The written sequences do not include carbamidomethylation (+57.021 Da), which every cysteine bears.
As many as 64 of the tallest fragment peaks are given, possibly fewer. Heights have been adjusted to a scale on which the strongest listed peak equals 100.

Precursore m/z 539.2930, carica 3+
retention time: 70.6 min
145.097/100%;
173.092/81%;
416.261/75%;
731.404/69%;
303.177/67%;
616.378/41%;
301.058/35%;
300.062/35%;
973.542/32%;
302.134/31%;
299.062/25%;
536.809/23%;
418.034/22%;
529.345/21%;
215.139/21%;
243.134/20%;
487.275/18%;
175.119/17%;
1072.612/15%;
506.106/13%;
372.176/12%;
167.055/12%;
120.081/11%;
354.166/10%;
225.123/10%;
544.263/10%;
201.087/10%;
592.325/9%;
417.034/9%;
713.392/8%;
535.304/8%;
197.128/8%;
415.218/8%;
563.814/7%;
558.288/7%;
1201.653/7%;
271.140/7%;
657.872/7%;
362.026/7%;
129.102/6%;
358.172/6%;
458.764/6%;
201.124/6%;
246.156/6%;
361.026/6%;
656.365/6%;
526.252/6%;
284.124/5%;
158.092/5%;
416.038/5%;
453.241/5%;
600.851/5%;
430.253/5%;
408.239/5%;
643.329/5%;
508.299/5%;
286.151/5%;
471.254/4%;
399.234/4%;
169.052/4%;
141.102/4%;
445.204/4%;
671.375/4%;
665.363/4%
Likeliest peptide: TAELEVK(+114.04)DSLLGAR
Posterior probability: 99%
Modified residues: a diglycine remnant of ubiquitin on K7 | Formula: C68H118N20O25 | Calculated mass: 1614.8577 Da | Mass error: -0.3 ppm | Explained intensity: 75% | From protein: GDP-mannose transporter (A0A0F7SI83) | Protein positions: 25-38 | Species: Phaffia rhodozyma | Precursor neutral mass: 1614.857 Da | Stretches of unproven order: T1-A2
What each peak is: a2+ at 145.097 | y1-NH3+ at 158.092 | b2+ at 173.092 | y1+ at 175.119 | AE internal at 201.087 | SL internal at 201.124 | EL-CO internal at 215.139 | EL-H2O internal at 225.123 | EL internal at 243.134 | y2+ at 246.156 | b3-H2O+ at 284.124 | y3-NH3+ at 286.151 | b3+ at 302.134 | y3+ at 303.177 | ELE-H2O internal at 354.166 | K(+114.04)D internal at 358.172 | ELE internal at 372.176 | y4-NH3+ at 399.234 | b4+ at 415.218 | y4+ at 416.261 | K(+114.04)DS internal at 445.204 | EVK(+114.04) internal at 471.254 | y8++ at 487.275 | b5-H2O+ at 526.252 | y5+ at 529.345 | y9++ at 536.809 | b5+ at 544.263 | K(+114.04)DSL internal at 558.288 | y10-H2O++ at 592.325 | y6+ at 616.378 | b6+ at 643.329 | y11++ at 657.872 | y7-H2O+ at 713.392 | y7+ at 731.404 | y8+ at 973.542 | y9+ at 1072.612 | y10+ at 1201.653

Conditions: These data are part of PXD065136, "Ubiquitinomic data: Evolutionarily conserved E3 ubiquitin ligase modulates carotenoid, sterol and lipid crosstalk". Sample: Phaffia rhodozyma. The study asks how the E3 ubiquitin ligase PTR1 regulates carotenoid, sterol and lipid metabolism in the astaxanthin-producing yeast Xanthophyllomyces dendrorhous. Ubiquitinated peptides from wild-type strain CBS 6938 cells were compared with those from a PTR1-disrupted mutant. Recorded for this sample: strain: CBS 6938; material: cells; time: 12 h culture; extract: K-ε-GG ubiquitin remnant peptide enrichment. Digestion: trypsin. Fragmentation was carried out by HCD, with Q Exactive HF-X as the instrument.